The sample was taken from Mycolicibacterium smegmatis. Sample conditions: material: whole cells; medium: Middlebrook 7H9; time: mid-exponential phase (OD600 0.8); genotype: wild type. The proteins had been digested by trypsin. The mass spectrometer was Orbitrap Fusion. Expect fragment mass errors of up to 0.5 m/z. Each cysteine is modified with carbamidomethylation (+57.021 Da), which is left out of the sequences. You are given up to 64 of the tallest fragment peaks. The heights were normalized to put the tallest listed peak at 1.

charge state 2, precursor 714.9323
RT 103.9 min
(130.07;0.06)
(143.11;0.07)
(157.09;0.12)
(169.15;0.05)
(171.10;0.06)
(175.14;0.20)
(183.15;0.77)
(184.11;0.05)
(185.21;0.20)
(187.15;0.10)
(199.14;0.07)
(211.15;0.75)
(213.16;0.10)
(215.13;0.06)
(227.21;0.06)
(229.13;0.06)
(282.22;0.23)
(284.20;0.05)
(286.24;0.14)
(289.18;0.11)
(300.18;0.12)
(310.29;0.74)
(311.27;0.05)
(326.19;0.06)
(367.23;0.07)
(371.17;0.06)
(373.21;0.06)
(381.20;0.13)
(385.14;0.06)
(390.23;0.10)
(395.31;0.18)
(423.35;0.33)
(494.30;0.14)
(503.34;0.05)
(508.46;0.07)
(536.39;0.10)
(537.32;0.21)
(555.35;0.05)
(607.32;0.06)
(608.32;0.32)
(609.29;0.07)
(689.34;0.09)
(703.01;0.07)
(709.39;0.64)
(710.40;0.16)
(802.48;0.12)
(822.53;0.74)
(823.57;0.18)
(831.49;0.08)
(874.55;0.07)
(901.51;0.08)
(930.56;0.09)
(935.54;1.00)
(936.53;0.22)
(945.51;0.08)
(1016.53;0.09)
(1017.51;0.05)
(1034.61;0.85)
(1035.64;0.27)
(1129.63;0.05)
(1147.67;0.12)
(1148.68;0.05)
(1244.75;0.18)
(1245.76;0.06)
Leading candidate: IAPIVILTAFSQR - high
Formula: C67H113N17O17 | Monoisotopic mass: 1427.8500 Da | Precursor mass error: +0.0 ppm | Source protein: Transcriptional regulatory protein PdtaR (MSMEG_3246, A0QXB9) | Location: 83-95 | Neutral mass: 1427.850 Da
Interpreted peaks:
(130.07;0.06) <unknown>
(143.11;0.07) <unknown>
(157.09;0.12) <y1-H2O or a2>
(169.15;0.05) <unknown>
(171.10;0.06) <unknown>
(175.14;0.20) <y1>
(183.15;0.77) <unknown>
(184.11;0.05) <unknown>
(185.21;0.20) <b2>
(187.15;0.10) <unknown>
(199.14;0.07) <unknown>
(211.15;0.75) <unknown>
(213.16;0.10) <unknown>
(215.13;0.06) <unknown>
(227.21;0.06) <unknown>
(229.13;0.06) <unknown>
(282.22;0.23) <b3>
(284.20;0.05) <unknown>
(286.24;0.14) <y2-NH3>
(289.18;0.11) <unknown>
(300.18;0.12) <unknown>
(310.29;0.74) <unknown>
(311.27;0.05) <unknown>
(326.19;0.06) <unknown>
(367.23;0.07) <a4>
(371.17;0.06) <unknown>
(373.21;0.06) <y3-NH3>
(381.20;0.13) <unknown>
(385.14;0.06) <unknown>
(390.23;0.10) <y3>
(395.31;0.18) <b4>
(423.35;0.33) <unknown>
(494.30;0.14) <b5>
(503.34;0.05) <unknown>
(508.46;0.07) <unknown>
(536.39;0.10) <unknown>
(537.32;0.21) <y4>
(555.35;0.05) <unknown>
(607.32;0.06) <b6>
(608.32;0.32) <y5>
(609.29;0.07) <y5 iso1>
(689.34;0.09) <unknown>
(703.01;0.07) <unknown>
(709.39;0.64) <y6>
(710.40;0.16) <y6 iso1>
(802.48;0.12) <unknown>
(822.53;0.74) <y7>
(823.57;0.18) <y7 iso1>
(831.49;0.08) <unknown>
(874.55;0.07) <b9-H2O>
(901.51;0.08) <unknown>
(930.56;0.09) <unknown>
(935.54;1.00) <y8>
(936.53;0.22) <y8 iso1>
(945.51;0.08) <unknown>
(1016.53;0.09) <y9-H2O>
(1017.51;0.05) <unknown>
(1034.61;0.85) <y9>
(1035.64;0.27) <y9 iso1>
(1129.63;0.05) <y10-H2O>
(1147.67;0.12) <y10>
(1148.68;0.05) <y10 iso1>
(1244.75;0.18) <y11>
(1245.76;0.06) <y11 iso1>